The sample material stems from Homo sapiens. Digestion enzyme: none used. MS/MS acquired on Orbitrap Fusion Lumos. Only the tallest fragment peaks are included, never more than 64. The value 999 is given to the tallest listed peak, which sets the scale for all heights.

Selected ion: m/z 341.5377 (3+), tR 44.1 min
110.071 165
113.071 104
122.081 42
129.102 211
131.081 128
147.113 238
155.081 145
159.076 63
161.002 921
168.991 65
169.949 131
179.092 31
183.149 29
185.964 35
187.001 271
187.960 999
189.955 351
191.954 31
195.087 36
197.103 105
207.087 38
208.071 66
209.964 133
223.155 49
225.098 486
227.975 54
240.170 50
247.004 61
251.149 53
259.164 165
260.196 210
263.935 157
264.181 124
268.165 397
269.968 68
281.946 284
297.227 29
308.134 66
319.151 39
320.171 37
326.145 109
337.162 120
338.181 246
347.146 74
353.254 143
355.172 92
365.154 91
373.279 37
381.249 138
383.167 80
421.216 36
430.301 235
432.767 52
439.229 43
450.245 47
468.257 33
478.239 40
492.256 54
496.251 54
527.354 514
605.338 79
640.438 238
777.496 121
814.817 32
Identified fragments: y5 527.354 | internal LPG 268.165 | internal SHL 338.181 | y1 147.113 | y6 640.438 | y4 430.301 | y1-H2O 129.102 | y2 260.196 | immonium H 110.071 | internal LPGL 381.249 | a2 131.081 | y5^2+ 264.181 | y7 777.496 | internal TSH 326.145 | a4 355.172 | b4-H2O 365.154 | b4 383.167 | internal TSH-H2O 308.134 | b2 159.076 | b5 496.251 | y8^2+ 432.767 | internal TSHL 439.229 | b5-H2O 478.239 | y3 373.279 | internal SHL-H2O 320.171 | a5 468.257
Peptide candidates:
#1 GTSHLPGLLK, 99%
Modified residues: none; Molecular formula: C46H79N13O13; Precursor error: -0.7 ppm; Species: Homo sapiens; Neutral mass: 1021.591 Da